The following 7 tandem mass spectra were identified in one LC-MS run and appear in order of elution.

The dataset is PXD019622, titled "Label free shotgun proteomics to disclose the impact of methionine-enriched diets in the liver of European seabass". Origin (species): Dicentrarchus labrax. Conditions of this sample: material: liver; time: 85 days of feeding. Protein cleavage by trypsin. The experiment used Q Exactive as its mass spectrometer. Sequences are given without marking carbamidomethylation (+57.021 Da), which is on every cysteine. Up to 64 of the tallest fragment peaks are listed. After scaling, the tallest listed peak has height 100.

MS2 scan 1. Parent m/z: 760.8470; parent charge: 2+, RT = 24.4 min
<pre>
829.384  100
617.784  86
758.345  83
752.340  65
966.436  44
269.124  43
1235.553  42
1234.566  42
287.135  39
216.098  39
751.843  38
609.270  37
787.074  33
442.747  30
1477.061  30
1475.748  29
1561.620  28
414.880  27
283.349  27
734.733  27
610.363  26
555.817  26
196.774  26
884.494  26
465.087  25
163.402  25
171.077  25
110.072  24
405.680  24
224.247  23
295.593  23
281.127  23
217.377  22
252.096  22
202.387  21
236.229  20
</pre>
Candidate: QSAPGNHAGFEYSR (confidence 0.90)
PTMs: none
Precursor mass error: -0.6 ppm
Organism: Dicentrarchus labrax
Precursor neutral mass: 1519.679 Da
Order taken from the database: Q1-S2, P4-N6, G9-R14
Fragment matches:
<pre>
829.384  100 (y7)
617.784  86 (y11++)
758.345  83 (y6)
752.340  65 (precursor-NH3++)
966.436  44 (y8)
269.124  43 (b3-H2O)
1235.553  42 (?)
1234.566  42 (y11)
287.135  39 (b3)
216.098  39 (b2)
751.843  38 (precursor-H2O++)
609.270  37 (y11-NH3++)
787.074  33 (?)
442.747  30 (?)
1477.061  30 (?)
1475.748  29 (?)
1561.620  28 (?)
414.880  27 (?)
283.349  27 (?)
734.733  27 (?)
610.363  26 (?)
555.817  26 (?)
196.774  26 (?)
884.494  26 (?)
465.087  25 (?)
163.402  25 (?)
171.077  25 (?)
110.072  24 (immonium H)
405.680  24 (?)
224.247  23 (?)
295.593  23 (?)
281.127  23 (?)
217.377  22 (?)
252.096  22 (?)
202.387  21 (?)
236.229  20 (?)
</pre>

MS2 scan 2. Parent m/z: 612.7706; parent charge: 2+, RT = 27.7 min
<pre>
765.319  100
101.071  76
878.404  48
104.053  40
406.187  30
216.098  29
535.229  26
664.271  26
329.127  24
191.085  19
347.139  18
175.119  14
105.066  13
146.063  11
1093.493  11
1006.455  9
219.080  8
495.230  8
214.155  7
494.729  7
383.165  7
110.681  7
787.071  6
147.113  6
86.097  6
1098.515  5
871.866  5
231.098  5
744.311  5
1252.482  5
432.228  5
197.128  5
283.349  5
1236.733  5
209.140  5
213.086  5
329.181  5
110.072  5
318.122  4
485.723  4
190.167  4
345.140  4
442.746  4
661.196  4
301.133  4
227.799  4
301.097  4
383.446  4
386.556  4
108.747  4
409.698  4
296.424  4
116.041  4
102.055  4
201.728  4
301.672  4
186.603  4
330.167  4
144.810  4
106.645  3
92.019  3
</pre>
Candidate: MSQITEEACR (confidence 0.99)
PTMs: only the fixed ones
Precursor mass error: -0.7 ppm
Organism: Dicentrarchus labrax
Precursor neutral mass: 1223.527 Da
Order taken from the database: A8-C9
Fragment matches:
<pre>
765.319  100 (y6)
101.071  76 (immonium Q)
878.404  48 (y7)
104.053  40 (immonium M)
406.187  30 (y3)
216.098  29 (SQ internal)
535.229  26 (y4)
664.271  26 (y5)
329.127  24 (b3-H2O)
191.085  19 (a2)
347.139  18 (b3)
175.119  14 (y1)
105.066  13 (?)
146.063  11 (?)
1093.493  11 (y9)
1006.455  9 (y8)
219.080  8 (b2)
495.230  8 (y8-H2O++ isotope)
214.155  7 (?)
494.729  7 (y8-H2O++)
383.165  7 (y6++)
110.681  7 (?)
787.071  6 (?)
147.113  6 (?)
86.097  6 (immonium L/I)
1098.515  5 (?)
871.866  5 (?)
231.098  5 (TE internal)
744.311  5 (?)
1252.482  5 (?)
432.228  5 (?)
197.128  5 (?)
283.349  5 (?)
1236.733  5 (?)
209.140  5 (?)
213.086  5 (TE-H2O internal)
329.181  5 (SQI internal)
110.072  5 (?)
318.122  4 (y2-NH3)
485.723  4 (?)
190.167  4 (?)
345.140  4 (?)
442.746  4 (?)
661.196  4 (?)
301.133  4 (?)
227.799  4 (?)
301.097  4 (?)
383.446  4 (?)
386.556  4 (?)
108.747  4 (?)
409.698  4 (?)
296.424  4 (?)
116.041  4 (?)
102.055  4 (immonium E)
201.728  4 (?)
301.672  4 (?)
186.603  4 (?)
330.167  4 (?)
144.810  4 (?)
106.645  3 (?)
92.019  3 (?)
</pre>

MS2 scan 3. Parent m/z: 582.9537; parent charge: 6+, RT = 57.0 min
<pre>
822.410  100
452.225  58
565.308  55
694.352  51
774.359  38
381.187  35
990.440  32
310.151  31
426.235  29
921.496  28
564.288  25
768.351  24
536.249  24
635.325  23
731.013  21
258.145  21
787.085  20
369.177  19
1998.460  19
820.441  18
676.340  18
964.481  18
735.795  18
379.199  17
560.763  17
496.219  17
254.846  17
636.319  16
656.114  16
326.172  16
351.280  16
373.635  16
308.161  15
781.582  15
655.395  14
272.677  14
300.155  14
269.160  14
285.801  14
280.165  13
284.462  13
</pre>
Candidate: ATHAALEQLPSPSPLLANTHTNTHTDTHTMER (confidence 0.90)
PTMs: none
Precursor mass error: -1.9 ppm
Precursor neutral mass: 3491.679 Da
Order taken from the database: A1-H3, L9-H24, T25-D26, T27-H28, T29-R32
Fragment matches:
<pre>
822.410  100 (b8)
452.225  58 (b5)
565.308  55 (b6)
694.352  51 (b7)
774.359  38 (y6)
381.187  35 (b4)
990.440  32 (y8)
310.151  31 (b3)
426.235  29 (QLPS internal)
921.496  28 (?)
564.288  25 (?)
768.351  24 (?)
536.249  24 (y4)
635.325  23 (?)
731.013  21 (?)
258.145  21 (?)
787.085  20 (?)
369.177  19 (PSPS internal)
1998.460  19 (?)
820.441  18 (?)
676.340  18 (b7-H2O)
964.481  18 (?)
735.795  18 (?)
379.199  17 (?)
560.763  17 (?)
496.219  17 (?)
254.846  17 (?)
636.319  16 (?)
656.114  16 (?)
326.172  16 (?)
351.280  16 (?)
373.635  16 (?)
308.161  15 (?)
781.582  15 (?)
655.395  14 (?)
272.677  14 (?)
300.155  14 (?)
269.160  14 (?)
285.801  14 (?)
280.165  13 (?)
284.462  13 (?)
</pre>

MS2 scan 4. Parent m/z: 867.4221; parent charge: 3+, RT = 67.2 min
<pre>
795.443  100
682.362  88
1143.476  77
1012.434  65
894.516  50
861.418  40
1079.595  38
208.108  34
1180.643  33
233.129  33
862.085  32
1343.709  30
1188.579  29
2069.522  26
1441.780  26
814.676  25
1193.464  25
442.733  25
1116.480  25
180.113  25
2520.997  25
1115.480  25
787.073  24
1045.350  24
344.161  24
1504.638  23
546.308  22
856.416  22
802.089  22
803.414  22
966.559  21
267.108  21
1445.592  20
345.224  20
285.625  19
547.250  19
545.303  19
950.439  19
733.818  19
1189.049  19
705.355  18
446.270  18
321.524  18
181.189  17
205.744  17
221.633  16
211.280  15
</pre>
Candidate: QPSTTDRENMPYTNAVIHEIQR (confidence 0.90)
PTMs: none
Precursor mass error: -0.2 ppm
Precursor neutral mass: 2599.244 Da
Order taken from the database: Q1-P11, N14-A15, E19-R22
Fragment matches:
<pre>
795.443  100 (y6)
682.362  88 (y5)
1143.476  77 (b10-NH3)
1012.434  65 (b9-NH3)
894.516  50 (y7)
861.418  40 (precursor-H2O+++)
1079.595  38 (y9)
208.108  34 (b2-H2O)
1180.643  33 (y10)
233.129  33 (?)
862.085  32 (?)
1343.709  30 (y11)
1188.579  29 (?)
2069.522  26 (?)
1441.780  26 (?)
814.676  25 (?)
1193.464  25 (?)
442.733  25 (?)
1116.480  25 (?)
180.113  25 (?)
2520.997  25 (?)
1115.480  25 (?)
787.073  24 (?)
1045.350  24 (?)
344.161  24 (?)
1504.638  23 (b13-NH3)
546.308  22 (?)
856.416  22 (?)
802.089  22 (?)
803.414  22 (?)
966.559  21 (?)
267.108  21 (HE internal)
1445.592  20 (?)
345.224  20 (?)
285.625  19 (?)
547.250  19 (PYTNA internal)
545.303  19 (y4)
950.439  19 (?)
733.818  19 (?)
1189.049  19 (?)
705.355  18 (?)
446.270  18 (?)
321.524  18 (?)
181.189  17 (?)
205.744  17 (?)
221.633  16 (?)
211.280  15 (?)
</pre>

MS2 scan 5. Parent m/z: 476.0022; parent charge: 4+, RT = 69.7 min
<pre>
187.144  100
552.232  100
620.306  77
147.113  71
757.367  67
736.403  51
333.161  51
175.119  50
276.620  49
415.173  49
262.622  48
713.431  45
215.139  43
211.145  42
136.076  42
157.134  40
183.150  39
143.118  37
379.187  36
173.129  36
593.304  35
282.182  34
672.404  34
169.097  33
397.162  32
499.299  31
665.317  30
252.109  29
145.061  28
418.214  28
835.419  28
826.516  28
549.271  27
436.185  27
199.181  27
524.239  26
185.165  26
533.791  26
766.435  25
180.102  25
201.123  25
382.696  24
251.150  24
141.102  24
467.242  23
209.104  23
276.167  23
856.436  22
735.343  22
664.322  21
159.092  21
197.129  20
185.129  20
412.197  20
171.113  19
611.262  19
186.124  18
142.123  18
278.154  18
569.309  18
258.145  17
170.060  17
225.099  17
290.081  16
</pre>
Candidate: HNYHLVAPLVHALCEK (confidence 0.99)
PTMs: only the fixed ones
Precursor mass error: +1.0 ppm
Precursor neutral mass: 1899.980 Da
Order taken from the database: H1-N2, P8-L9, C14-E15
Fragment matches:
<pre>
187.144  100 (?)
552.232  100 (b4)
620.306  77 (y5)
147.113  71 (y1)
757.367  67 (y6)
736.403  51 (?)
333.161  51 (b5++)
175.119  50 (?)
276.620  49 (b4++)
415.173  49 (b3)
262.622  48 (?)
713.431  45 (?)
215.139  43 (?)
211.145  42 (?)
136.076  42 (immonium Y)
157.134  40 (?)
183.150  39 (?)
143.118  37 (?)
379.187  36 (y6++)
173.129  36 (?)
593.304  35 (?)
282.182  34 (APL internal)
672.404  34 (?)
169.097  33 (?)
397.162  32 (b3-H2O)
499.299  31 (?)
665.317  30 (b5)
252.109  29 (b2)
145.061  28 (?)
418.214  28 (b7++)
835.419  28 (b7)
826.516  28 (?)
549.271  27 (y4)
436.185  27 (y3)
199.181  27 (?)
524.239  26 (a4)
185.165  26 (?)
533.791  26 (y9++)
766.435  25 (?)
180.102  25 (?)
201.123  25 (?)
382.696  24 (b6++)
251.150  24 (?)
141.102  24 (?)
467.242  23 (?)
209.104  23 (?)
276.167  23 (?)
856.436  22 (y7)
735.343  22 (?)
664.322  21 (?)
159.092  21 (?)
197.129  20 (?)
185.129  20 (?)
412.197  20 (?)
171.113  19 (?)
611.262  19 (?)
186.124  18 (?)
142.123  18 (?)
278.154  18 (?)
569.309  18 (y10++)
258.145  17 (y2-H2O)
170.060  17 (?)
225.099  17 (?)
290.081  16 (?)
</pre>

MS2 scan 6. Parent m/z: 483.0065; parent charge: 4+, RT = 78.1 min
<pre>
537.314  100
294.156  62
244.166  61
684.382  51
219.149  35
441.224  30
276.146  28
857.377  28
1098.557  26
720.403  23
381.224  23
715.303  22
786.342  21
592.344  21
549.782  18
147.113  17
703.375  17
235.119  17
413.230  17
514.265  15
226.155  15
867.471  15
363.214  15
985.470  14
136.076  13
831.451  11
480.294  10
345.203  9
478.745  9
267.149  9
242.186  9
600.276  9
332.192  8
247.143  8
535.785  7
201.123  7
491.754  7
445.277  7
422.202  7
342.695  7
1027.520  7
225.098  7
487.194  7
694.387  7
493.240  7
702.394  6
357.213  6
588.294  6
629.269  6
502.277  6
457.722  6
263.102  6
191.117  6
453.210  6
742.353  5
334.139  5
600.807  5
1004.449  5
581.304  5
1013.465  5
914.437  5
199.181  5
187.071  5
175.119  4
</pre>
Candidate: LKDISHFDAAFFGVHPK (confidence 0.99)
PTMs: none
Precursor mass error: +1.3 ppm
Precursor neutral mass: 1927.997 Da
Order taken from the database: L1-K2, I4-H6, F7-D8
Fragment matches:
<pre>
537.314  100 (y5)
294.156  62 (GVH internal)
244.166  61 (y2)
684.382  51 (y6)
219.149  35 (?)
441.224  30 (FGVH internal)
276.146  28 (?)
857.377  28 (?)
1098.557  26 (b10)
720.403  23 (?)
381.224  23 (y3)
715.303  22 (?)
786.342  21 (?)
592.344  21 (?)
549.782  18 (b10++)
147.113  17 (y1)
703.375  17 (?)
235.119  17 (?)
413.230  17 (?)
514.265  15 (b9++)
226.155  15 (y2-H2O)
867.471  15 (?)
363.214  15 (y3-H2O)
985.470  14 (?)
136.076  13 (?)
831.451  11 (y7)
480.294  10 (y4)
345.203  9 (?)
478.745  9 (b8++)
267.149  9 (?)
242.186  9 (b2)
600.276  9 (?)
332.192  8 (?)
247.143  8 (?)
535.785  7 (?)
201.123  7 (?)
491.754  7 (?)
445.277  7 (?)
422.202  7 (?)
342.695  7 (y6++)
1027.520  7 (b9)
225.098  7 (?)
487.194  7 (SHFD internal)
694.387  7 (b6)
493.240  7 (?)
702.394  6 (?)
357.213  6 (b3)
588.294  6 (?)
629.269  6 (?)
502.277  6 (?)
457.722  6 (?)
263.102  6 (?)
191.117  6 (y3++)
453.210  6 (DISH internal)
742.353  5 (?)
334.139  5 (FDA internal)
600.807  5 (?)
1004.449  5 (?)
581.304  5 (?)
1013.465  5 (?)
914.437  5 (?)
199.181  5 (?)
187.071  5 (?)
175.119  4 (?)
</pre>
Probable co-eluting peptide: VFQFLNAK (2+), giving b2 247.143, y3 332.192, y4 445.277, y5 592.344, y6 720.403, y7 867.471

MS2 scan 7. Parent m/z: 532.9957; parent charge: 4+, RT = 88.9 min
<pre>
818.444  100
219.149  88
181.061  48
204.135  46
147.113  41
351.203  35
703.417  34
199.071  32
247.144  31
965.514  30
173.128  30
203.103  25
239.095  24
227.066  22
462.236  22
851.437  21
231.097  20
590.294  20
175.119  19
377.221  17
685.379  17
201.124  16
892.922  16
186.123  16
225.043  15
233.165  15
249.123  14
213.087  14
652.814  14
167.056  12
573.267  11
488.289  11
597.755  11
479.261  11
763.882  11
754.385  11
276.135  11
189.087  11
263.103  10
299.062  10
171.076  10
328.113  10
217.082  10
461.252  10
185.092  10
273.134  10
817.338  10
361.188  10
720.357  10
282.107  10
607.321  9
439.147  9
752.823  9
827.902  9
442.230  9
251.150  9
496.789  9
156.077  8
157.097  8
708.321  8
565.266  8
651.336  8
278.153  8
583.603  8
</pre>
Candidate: EDTEESHLRDYFQQFGK (confidence 0.99)
PTMs: none
Precursor mass error: +1.8 ppm
Organism: Dicentrarchus labrax
Precursor neutral mass: 2127.954 Da
Order taken from the database: E1-E4, E5-H7, L8-Y11
Fragment matches:
<pre>
818.444  100 (?)
219.149  88 (?)
181.061  48 (?)
204.135  46 (y2)
147.113  41 (y1)
351.203  35 (y3)
703.417  34 (?)
199.071  32 (?)
247.144  31 (?)
965.514  30 (?)
173.128  30 (?)
203.103  25 (?)
239.095  24 (?)
227.066  22 (b2-H2O)
462.236  22 (y4-NH3)
851.437  21 (?)
231.097  20 (?)
590.294  20 (y5-NH3)
175.119  19 (?)
377.221  17 (?)
685.379  17 (?)
201.124  16 (?)
892.922  16 (?)
186.123  16 (y2-H2O)
225.043  15 (?)
233.165  15 (?)
249.123  14 (?)
213.087  14 (?)
652.814  14 (?)
167.056  12 (?)
573.267  11 (?)
488.289  11 (?)
597.755  11 (b10-H2O++)
479.261  11 (y4)
763.882  11 (?)
754.385  11 (y6)
276.135  11 (?)
189.087  11 (?)
263.103  10 (?)
299.062  10 (?)
171.076  10 (?)
328.113  10 (b3-H2O)
217.082  10 (a2)
461.252  10 (y4-H2O)
185.092  10 (?)
273.134  10 (?)
817.338  10 (b13-NH3++)
361.188  10 (?)
720.357  10 (?)
282.107  10 (?)
607.321  9 (y5)
439.147  9 (?)
752.823  9 (b12-H2O++)
827.902  9 (y13++)
442.230  9 (?)
251.150  9 (?)
496.789  9 (?)
156.077  8 (?)
157.097  8 (?)
708.321  8 (?)
565.266  8 (?)
651.336  8 (y10++)
278.153  8 (?)
583.603  8 (?)
</pre>